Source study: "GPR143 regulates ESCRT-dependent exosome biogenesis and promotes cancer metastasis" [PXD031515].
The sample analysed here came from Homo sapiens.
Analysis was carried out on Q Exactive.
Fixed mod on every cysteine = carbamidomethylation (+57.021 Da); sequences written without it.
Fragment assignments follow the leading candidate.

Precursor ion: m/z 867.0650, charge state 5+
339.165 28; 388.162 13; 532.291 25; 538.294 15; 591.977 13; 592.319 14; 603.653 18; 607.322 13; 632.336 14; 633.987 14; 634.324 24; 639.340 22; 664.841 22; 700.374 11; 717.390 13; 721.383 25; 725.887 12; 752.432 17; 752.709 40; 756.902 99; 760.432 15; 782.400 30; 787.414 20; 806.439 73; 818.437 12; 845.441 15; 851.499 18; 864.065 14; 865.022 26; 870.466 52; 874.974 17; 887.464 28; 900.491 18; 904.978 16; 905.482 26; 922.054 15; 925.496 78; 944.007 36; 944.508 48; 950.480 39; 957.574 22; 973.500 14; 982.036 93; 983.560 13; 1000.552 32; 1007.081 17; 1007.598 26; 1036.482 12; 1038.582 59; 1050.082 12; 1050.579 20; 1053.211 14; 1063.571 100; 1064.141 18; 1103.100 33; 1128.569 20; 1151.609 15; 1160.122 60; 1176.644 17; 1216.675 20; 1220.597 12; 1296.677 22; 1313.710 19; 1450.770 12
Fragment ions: 388.162 [int. VQC] | 532.291 [y9 2+] | 538.294 [y4] | 607.322 [b11 2+] | 632.336 [b6] | 633.987 [b17 3+] | 634.324 [b17 3+ isotope] | 639.340 [y5] | 664.841 [b12 2+] | 721.383 [b13 2+] | 725.887 [y12 2+] | 752.432 [y6] | 752.709 [b20 3+] | 756.902 [b14 2+] | 760.432 [b7] | 806.439 [b15 2+] | 851.499 [y7] | 870.466 [b16 2+] | 874.974 [y15 2+] | 925.496 [y16 2+] | 950.480 [b17 2+] | 982.036 [y17 2+] | 1038.582 [y18 2+] | 1063.571 [y9] | 1103.100 [y19 2+] | 1128.569 [b20 2+] | 1151.609 [y20-NH3 2+] | 1160.122 [y20 2+] | 1176.644 [y10] | 1216.675 [y21 2+] | 1296.677 [y22 2+] | 1313.710 [y11] | 1450.770 [y12]
What it could be: {"KLGDFAKPENIDLAVQCLNELITNALHHIPDVITYLSR": "99%"}
Modified residues: only the fixed ones
Molecular formula: C194H312N52O58S
Monoisotopic mass: 4330.2784 Da
Bonds covered: 23 of 37
Protein: Squalene synthase (FDFT1, P37268)
Protein's organism: Homo sapiens